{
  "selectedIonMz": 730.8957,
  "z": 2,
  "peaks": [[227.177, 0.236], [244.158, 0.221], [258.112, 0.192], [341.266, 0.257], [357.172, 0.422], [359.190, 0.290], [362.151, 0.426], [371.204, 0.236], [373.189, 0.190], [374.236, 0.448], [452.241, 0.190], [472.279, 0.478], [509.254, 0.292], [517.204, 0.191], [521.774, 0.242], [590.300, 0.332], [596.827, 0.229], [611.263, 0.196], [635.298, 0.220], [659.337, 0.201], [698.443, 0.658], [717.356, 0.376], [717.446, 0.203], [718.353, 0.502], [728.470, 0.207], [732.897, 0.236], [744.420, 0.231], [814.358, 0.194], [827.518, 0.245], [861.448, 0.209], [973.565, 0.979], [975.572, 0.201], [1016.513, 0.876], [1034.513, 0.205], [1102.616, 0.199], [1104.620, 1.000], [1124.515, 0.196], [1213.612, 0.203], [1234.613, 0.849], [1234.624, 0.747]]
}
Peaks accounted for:
| m/z | ion |
|---|---|
| 359.19 | y3 |
| 472.28 | y4 |
| 698.44 | y6 |
| 973.57 | y8 |
| 1104.62 | y9 |
| 357.17 | b3 |
| 635.30 | b5 |
| 1102.62 | b9 |
Likeliest peptide: VEQMFQILLDPK
Chance of being right: 99%
Next best: none close
Molecular formula: C67H109N15O19S
Precursor error: +1.6 ppm
Intensity explained: 30%
Bonds covered: 6 of 11
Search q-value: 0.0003
Organism: Mus musculus
Observed mass: 1459.777 Da
Stretches of unproven order: V1-Q3, D10-K12

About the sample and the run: The origin of the sample is Mus musculus. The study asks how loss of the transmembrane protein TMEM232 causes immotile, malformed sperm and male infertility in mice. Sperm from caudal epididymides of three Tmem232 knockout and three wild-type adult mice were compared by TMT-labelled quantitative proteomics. Recorded for this sample: material: sperm from caudal epididymis; time: 8 weeks old; multiplexed genotypes: Tmem232 knockout and wild type. The protease used was trypsin. The instrument in this experiment was timsTOF Pro. Charge deconvolution was applied to those fragments whose charge was readable.